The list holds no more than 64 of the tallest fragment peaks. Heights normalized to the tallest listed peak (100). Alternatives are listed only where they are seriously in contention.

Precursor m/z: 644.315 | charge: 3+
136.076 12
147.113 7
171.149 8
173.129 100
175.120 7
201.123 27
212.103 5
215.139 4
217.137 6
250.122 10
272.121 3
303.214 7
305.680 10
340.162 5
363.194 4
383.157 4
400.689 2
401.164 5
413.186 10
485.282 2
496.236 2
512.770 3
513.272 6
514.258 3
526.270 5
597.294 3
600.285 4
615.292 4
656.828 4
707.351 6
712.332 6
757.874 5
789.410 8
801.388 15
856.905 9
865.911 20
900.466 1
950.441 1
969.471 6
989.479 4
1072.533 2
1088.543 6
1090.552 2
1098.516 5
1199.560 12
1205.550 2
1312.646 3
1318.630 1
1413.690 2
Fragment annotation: 147.11 -> y1 +K, 250.12 -> y2 +C, 413.19 -> y3 +Y, 526.27 -> y4 +I, 712.33 -> y6 +GE, 969.47 -> y8 +KE, 1098.52 -> y9 +E, 1199.56 -> y10 +T, 600.29 -> y10^2, 1312.65 -> y11 +L, 656.83 -> y11^2, 1413.69 -> y12 +T, 707.35 -> y12^2, 757.87 -> y13^2 +T, 801.39 -> y14^2 +S, 865.91 -> y15^2 +E, 201.12 -> b2 +SL, 856.91 -> y15-18^2, 173.13 -> a2, 215.14 -> internal-TL, 136.08 -> imm. Y
Proposed sequence: SLESTTLTEKEGEIYCK
Certainty: 99%
Bond coverage: 13 of 16
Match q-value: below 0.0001
Measured neutral mass: 1929.923 Da
Order not shown by the fragments: S1-L2, K10-E11, G12-E13

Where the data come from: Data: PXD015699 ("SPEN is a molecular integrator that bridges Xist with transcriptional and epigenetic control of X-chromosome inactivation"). The sample is from Mus musculus. The protease used was trypsin. Tandem mass spectra were obtained on Q Exactive HF-X by means of HCD fragmentation.